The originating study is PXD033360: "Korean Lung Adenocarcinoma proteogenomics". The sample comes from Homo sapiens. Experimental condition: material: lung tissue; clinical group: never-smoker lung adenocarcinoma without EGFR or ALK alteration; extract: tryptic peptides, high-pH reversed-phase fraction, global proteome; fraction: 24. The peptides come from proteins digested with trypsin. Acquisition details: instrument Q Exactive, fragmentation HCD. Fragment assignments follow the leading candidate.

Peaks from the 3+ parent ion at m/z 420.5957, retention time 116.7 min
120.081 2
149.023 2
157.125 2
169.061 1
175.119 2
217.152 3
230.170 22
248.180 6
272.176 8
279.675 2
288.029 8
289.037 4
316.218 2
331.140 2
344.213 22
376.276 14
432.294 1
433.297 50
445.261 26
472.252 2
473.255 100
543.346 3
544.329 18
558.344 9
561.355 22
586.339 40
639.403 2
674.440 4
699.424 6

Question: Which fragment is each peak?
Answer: 376.276 y1 +K[TMT6plex], 433.297 y2 +G, 217.152 y2++, 561.355 y3 +Q, 674.440 y4 +L, 344.213 b1 +[TMT6plex]-N, 473.255 b2 +E, 586.339 b3 +I, 699.424 b4 +L, 543.346 y3-H2O, 544.329 y3-NH3, 316.218 a1, 445.261 a2, 558.344 a3, 230.170 cleaved tag

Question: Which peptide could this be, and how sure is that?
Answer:
1. [TMT6plex]-NEILQGK[TMT6plex] [near certain]

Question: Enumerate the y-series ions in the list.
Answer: y1, y2, y3 and y4.